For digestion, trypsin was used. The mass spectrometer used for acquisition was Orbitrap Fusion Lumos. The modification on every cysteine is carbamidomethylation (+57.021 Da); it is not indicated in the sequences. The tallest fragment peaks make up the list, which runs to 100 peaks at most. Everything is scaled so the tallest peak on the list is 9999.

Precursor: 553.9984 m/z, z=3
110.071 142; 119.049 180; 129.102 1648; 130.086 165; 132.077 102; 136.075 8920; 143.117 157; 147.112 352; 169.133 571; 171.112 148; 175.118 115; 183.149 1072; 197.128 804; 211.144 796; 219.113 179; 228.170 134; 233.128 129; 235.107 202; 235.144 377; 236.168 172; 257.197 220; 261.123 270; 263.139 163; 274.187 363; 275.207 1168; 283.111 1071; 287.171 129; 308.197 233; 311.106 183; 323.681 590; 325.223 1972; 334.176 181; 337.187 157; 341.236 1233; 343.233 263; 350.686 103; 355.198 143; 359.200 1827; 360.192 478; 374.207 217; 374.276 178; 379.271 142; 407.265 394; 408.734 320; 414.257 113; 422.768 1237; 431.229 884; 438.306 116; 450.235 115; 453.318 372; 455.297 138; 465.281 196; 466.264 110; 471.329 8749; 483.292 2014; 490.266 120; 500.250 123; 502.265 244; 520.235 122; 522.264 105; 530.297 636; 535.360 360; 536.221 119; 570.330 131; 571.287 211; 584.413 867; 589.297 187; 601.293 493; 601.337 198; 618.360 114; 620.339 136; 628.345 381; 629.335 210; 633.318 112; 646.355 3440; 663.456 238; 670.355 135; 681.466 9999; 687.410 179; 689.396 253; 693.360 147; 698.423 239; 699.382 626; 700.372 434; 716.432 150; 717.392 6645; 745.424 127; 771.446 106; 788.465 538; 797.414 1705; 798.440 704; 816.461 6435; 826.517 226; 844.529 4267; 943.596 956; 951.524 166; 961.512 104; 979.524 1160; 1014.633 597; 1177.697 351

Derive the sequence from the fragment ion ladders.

A precursor at m/z 553.9984 with charge 3+ means a neutral mass of 1658.973 Da.

y series | from C-terminus | start H2O + H+ (19.018):
y1 147.112: +128.094 = K
y2 275.207: +128.095 = K
y3 374.276: +99.069 = V
y4 471.329: +97.053 = P
y5 584.413: +113.084 = L/I
y6 681.466: +97.053 = P
y7 844.529: +163.063 = Y
y8 943.596: +99.067 = V
y9 1014.633: +71.037 = A
y10 1177.697: +163.064 = Y
Delta mass, final y ion to intact peptide (MH+): 482.28 = residues left unassigned

The b ions, taken from the N-terminus, build up from a proton (1.007):
b 287.171: +286.164 = residues left unassigned
b 483.292: +196.121 = a gap that could be P + V
b 646.355: +163.063 = Y
b 717.392: +71.037 = A
b 816.461: +99.069 = V
b 979.524: +163.063 = Y

Result: [286.164][196.121]YAVYPLPVKK, incomplete where a mass is shown. Leu and Ile weigh the same, so both are written L.

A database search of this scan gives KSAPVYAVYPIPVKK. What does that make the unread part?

KSA weighs 286.164, for the gap of 286.164.
PV weighs 196.121, for the gap of 196.121.
Peptide mass: 1658.976 Da (calculated).

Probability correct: 0.99
Peak annotations: [(129.102, "y1-H2O+"), (130.086, "y1-NH3+"), (136.075, "Y immonium"), (143.117, "internal AV-CO"), (147.112, "y1+"), (169.133, "internal PV-CO"), (171.112, "internal AV"), (183.149, "internal PI-CO"), (197.128, "internal PV"), (211.144, "internal PI"), (228.170, "internal VK"), (233.128, "internal YP-CO"), (235.107, "internal YA"), (235.144, "internal VY-CO"), (236.168, "y4++"), (257.197, "y2-H2O+"), (261.123, "internal YP"), (263.139, "internal VY"), (275.207, "y2+"), (287.171, "b3+"), (308.197, "internal PIP"), (323.681, "b6++"), (325.223, "internal PVK"), (334.176, "internal VYA"), (341.236, "y6++"), (350.686, "b7-NH3++"), (355.198, "internal SAPV"), (359.200, "b7++"), (360.192, "internal PVY"), (374.207, "internal YPI"), (374.276, "y3+"), (407.265, "internal PIPV"), (408.734, "b8++"), (414.257, "y7-NH3++"), (422.768, "y7++"), (431.229, "internal APVY"), (438.306, "internal IPVK"), (453.318, "y4-H2O+"), (455.297, "a5+"), (465.281, "b5-H2O+"), (466.264, "b5-NH3+"), (471.329, "y4+"), (483.292, "b5+"), (490.266, "b9++"), (530.297, "internal PVYAV"), (535.360, "internal PIPVK"), (584.413, "y5+"), (618.360, "a6+"), (628.345, "b6-H2O+"), (629.335, "b6-NH3+"), (646.355, "b6+"), (681.466, "y6+"), (687.410, "y12++"), (689.396, "a7+"), (693.360, "internal PVYAVY"), (699.382, "b7-H2O+"), (700.372, "b7-NH3+"), (717.392, "b7+"), (788.465, "a8+"), (816.461, "b8+"), (844.529, "y7+"), (943.596, "y8+"), (951.524, "a9+"), (961.512, "b9-H2O+"), (979.524, "b9+"), (1014.633, "y9+"), (1177.697, "y10+")]